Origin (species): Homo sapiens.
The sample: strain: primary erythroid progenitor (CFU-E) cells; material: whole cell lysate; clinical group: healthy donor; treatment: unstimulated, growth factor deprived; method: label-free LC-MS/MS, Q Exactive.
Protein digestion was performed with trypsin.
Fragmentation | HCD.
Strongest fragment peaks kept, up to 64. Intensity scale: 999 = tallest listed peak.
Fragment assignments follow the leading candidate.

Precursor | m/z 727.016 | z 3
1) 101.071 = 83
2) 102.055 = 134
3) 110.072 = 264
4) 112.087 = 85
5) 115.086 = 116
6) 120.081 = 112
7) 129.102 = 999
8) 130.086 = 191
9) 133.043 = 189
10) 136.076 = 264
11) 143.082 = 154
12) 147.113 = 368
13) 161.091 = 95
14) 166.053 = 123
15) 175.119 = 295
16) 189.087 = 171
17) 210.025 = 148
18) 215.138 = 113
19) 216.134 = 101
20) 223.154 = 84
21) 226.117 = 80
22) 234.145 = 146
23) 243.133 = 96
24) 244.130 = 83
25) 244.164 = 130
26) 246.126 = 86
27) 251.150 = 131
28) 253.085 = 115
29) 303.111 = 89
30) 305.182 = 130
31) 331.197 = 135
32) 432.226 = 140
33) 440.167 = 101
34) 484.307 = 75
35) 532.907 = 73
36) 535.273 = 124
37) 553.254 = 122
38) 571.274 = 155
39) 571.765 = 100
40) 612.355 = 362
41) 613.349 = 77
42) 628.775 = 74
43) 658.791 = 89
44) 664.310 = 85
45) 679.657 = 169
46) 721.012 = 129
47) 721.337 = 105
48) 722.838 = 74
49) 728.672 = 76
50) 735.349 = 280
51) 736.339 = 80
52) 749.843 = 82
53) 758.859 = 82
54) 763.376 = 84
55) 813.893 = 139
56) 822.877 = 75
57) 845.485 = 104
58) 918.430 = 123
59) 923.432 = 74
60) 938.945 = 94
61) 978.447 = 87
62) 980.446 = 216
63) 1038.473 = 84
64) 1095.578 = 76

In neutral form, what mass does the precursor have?
In daltons, 2178.026, from (m/z − 1.00728) × 3.

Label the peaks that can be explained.
y1-H2O	129.102
y1	147.113
y7	735.349
H immonium	110.072
Y immonium	136.076
y1-NH3	130.086
C(cam) immonium	133.043
y17+++	679.657
y10++	571.274
b2	143.082
y2	234.145
y8++	432.226
y14++	813.893
E immonium	102.055
y3	305.182
precursor-H2O+++	721.012
y5	535.273
b5	553.254
a2	115.086
precursor-NH3+++	721.337
y2-H2O	216.134
b4	440.167
b11++	658.791
b3	303.111
y6	664.310
y13++	749.843
internal LKLE	484.307
b14++	822.877
y11++	628.775
b12++	722.838

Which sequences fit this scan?
AAC[+57.0215]HLKLEDYDKAETEASK [99%]